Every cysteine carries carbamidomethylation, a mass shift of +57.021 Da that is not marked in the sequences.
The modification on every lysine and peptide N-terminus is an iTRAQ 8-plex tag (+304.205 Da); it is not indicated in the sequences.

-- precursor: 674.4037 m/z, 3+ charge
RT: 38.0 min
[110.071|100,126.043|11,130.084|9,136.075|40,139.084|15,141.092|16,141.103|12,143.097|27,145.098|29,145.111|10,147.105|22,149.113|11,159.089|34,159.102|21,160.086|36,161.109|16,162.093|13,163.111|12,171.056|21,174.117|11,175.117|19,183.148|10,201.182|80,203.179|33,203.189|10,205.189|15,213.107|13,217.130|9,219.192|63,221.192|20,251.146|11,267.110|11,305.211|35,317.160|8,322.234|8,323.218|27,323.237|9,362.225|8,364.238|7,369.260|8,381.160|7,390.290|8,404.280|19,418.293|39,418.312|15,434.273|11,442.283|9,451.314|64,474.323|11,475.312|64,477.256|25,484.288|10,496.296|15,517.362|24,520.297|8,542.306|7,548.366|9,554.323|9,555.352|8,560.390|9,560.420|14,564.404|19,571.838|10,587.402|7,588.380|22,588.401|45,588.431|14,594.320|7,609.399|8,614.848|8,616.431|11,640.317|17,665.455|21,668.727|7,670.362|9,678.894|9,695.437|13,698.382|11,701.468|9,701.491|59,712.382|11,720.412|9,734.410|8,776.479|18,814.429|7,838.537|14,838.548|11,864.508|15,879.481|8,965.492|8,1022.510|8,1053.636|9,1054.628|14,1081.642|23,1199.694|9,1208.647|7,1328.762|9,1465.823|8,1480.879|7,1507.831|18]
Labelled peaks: 451.31: y1 +K, 564.40: y2 +L, 665.46: y3 +T, 1054.63: y6 +NFQ, 418.29: b1 +I, 475.31: b2 +G, 588.40: b3 +I, 701.49: b4 +L, 838.55: b5 +H, 484.29: b6^2+ +E, 1081.64: b7 +N, 614.85: b8^2+ +F, 678.89: b9^2+ +Q, 776.48: y4-NH3, 670.36: b9-NH3^2+, 720.41: b10-H2O^2+, 1053.64: a7, 668.73: p-NH3^3+, 364.24: int ILH, 110.07: imm(H), 305.21: cleaved tag
First choice: IGILHENFQTLK
ID confidence: very strong, 99%
Other candidates: none close
PTMs: only the fixed ones | Formula: C79[13C]14H153N23[15N]2O24 | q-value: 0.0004 | Precursor neutral mass: 2020.189 Da | Order not fixed by the main ion series: none

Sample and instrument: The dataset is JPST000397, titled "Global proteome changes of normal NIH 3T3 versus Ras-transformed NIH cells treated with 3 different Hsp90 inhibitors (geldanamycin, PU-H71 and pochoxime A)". Material from Mus musculus was analysed. Recorded for this sample: material: cultured fibroblast cells; time: 24 h treatment; medium: DMEM with 10% fetal bovine serum; mixed in run: normal NIH-3T3 and Ras-transformed NIH-3T3 cells treated with vehicle (DMSO), geldanamycin, PU-H71 or pochoxime A. Cleavage enzyme: trypsin. The instrument was TripleTOF 5600.